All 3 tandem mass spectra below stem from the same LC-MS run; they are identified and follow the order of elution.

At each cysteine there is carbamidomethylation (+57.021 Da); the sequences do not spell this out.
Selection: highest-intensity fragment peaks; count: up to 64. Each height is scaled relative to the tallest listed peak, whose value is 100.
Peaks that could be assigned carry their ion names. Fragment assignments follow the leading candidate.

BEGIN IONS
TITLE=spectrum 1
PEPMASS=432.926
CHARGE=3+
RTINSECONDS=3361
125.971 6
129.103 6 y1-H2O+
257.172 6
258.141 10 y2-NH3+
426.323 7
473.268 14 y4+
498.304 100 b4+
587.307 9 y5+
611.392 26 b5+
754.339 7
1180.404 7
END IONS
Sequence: RLIDIVNPTQK
Conf.: fairly confident
Elemental formula: C57H101N17O17
Share of listed intensity explained: 83%
Organism: Streptococcus pneumoniae
Observed mass: 1295.756 Da

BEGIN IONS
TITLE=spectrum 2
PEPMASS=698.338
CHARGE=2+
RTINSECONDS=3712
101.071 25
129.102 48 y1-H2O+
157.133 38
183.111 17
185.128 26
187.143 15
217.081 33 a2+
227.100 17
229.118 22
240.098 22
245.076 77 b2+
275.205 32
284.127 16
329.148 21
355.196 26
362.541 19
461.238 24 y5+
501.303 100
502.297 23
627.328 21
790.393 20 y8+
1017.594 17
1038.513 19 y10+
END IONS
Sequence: DEITFTIDGADAK
Conf.: fairly confident
Elemental formula: C60H94N14O24
Share of listed intensity explained: 33%
Organism: Streptococcus pneumoniae
Observed mass: 1394.661 Da

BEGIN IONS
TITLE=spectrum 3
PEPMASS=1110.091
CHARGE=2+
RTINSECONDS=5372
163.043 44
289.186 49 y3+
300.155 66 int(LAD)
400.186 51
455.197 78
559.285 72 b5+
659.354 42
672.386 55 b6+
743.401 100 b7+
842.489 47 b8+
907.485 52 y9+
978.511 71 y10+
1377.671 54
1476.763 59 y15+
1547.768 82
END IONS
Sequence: KMLADLAVNDAVAFTALADAAK
Conf.: fairly confident
Elemental formula: C98H163N25O31S
Share of listed intensity explained: 62%
Organism: Streptococcus pneumoniae
Observed mass: 2218.167 Da

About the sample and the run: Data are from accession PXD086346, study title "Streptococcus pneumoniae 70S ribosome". The sample is from Streptococcus pneumoniae TIGR4. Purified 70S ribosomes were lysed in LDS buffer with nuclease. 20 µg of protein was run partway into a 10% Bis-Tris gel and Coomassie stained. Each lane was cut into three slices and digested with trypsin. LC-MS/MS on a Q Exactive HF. Sample conditions: strain: TIGR4; material: purified 70S ribosome; extract: in-gel trypsin digest, three gel slices. Peptides were produced with trypsin as the protease. Measured on Q Exactive HF.